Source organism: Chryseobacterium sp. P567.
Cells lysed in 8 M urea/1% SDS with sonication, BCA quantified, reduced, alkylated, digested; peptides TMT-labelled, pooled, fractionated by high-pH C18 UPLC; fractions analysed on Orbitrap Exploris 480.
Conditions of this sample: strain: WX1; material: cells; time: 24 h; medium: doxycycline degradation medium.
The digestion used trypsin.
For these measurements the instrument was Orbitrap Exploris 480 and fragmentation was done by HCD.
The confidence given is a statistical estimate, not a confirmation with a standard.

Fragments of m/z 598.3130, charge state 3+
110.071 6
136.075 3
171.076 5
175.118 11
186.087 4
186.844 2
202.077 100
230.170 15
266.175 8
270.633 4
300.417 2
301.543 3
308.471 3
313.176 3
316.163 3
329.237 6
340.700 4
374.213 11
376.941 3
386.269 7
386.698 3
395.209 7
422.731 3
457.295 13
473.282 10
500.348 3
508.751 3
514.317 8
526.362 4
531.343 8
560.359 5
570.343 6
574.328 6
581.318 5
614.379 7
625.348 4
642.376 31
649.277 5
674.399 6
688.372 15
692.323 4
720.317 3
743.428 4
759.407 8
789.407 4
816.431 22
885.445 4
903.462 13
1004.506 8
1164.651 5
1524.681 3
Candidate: [TMT6plex]-VQGQM[Oxidation]TSGANTVAQR 99%
Calculated monoisotopic mass: 1791.9100 Da
Mass error: +4.0 ppm
Explained intensity: 46%
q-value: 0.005
Assigned peaks:
y1: 175.12
y3: 374.21
y4: 473.28
y5: 574.33
y6: 688.37
y7: 759.41
y8: 816.43
y9: 903.46
y10: 1004.51
b1: 329.24
b2: 457.30
b3: 514.32
b4: 642.38
b5: 789.41
y9-18: 885.45
b4-17: 625.35
a4: 614.38
int. QG: 186.09
whole tag: 230.17